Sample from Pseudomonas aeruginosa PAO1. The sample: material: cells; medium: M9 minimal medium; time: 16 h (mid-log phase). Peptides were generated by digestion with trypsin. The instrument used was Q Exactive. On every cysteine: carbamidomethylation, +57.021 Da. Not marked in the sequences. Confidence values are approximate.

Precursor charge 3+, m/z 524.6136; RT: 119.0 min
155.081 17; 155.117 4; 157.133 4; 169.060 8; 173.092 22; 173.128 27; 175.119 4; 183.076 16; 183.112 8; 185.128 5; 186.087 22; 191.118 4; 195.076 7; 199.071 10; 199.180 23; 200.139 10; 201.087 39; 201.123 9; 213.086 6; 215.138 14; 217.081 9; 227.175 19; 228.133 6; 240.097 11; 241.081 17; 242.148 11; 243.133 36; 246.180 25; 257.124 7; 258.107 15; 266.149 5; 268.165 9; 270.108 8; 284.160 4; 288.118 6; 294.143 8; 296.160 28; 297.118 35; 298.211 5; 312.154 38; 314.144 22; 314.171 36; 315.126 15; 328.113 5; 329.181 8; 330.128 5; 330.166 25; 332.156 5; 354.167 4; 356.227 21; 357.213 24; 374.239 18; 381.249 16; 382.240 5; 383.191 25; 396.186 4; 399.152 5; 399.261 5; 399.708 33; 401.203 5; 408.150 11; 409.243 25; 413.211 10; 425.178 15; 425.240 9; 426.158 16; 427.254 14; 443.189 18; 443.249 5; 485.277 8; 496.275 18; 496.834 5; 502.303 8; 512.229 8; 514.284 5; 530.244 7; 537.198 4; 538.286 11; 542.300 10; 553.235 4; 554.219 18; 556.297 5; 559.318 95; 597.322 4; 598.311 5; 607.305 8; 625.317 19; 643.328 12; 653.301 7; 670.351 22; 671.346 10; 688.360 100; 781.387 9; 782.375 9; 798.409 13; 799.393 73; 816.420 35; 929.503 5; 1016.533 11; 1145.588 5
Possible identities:
* EALLESLQEGQQVK [confident, 99%]
Modifications: none | Error: -0.8 ppm | Share of listed intensity explained: 71% | Protein match: Small ribosomal subunit protein bS1 (rpsA, Q9HZ71) | Precursor neutral mass: 1570.819 Da
Fragment matches: 157.133 internal AL-CO; 173.092 a2; 173.128 internal SL-CO; 183.076 b2-H2O; 183.112 internal SL-H2O; 185.128 internal AL; 186.087 internal GQ; 199.071 internal ES-H2O; 199.180 internal LL-CO; 200.139 internal QV-CO; 201.087 b2; 201.123 internal SL; 215.138 internal LE-CO; 217.081 internal ES; 227.175 internal LL; 228.133 internal QV; 240.097 internal QE-H2O; 242.148 internal LQ; 243.133 internal LE; 246.180 y2; 257.124 internal QQ; 258.107 internal QE; 296.160 b3-H2O; 298.211 internal ALL; 312.154 internal LES-H2O; 314.144 internal GQQ; 314.171 b3; 329.181 internal SLQ; 330.166 internal LES; 356.227 y3-H2O; 357.213 y3-NH3; 374.239 y3; 399.261 a4; 399.708 y7-H2O 2+; 409.243 b4-H2O; 413.211 internal GQQV; 427.254 b4; 443.189 internal QEGQ; 443.249 internal LLES; 538.286 b5-H2O; 556.297 b5; 559.318 y5; 625.317 b6-H2O; 643.328 b6; 670.351 y6-H2O; 688.360 y6; 798.409 y7-H2O; 799.393 y7-NH3; 816.420 y7; 929.503 y8; 1016.533 y9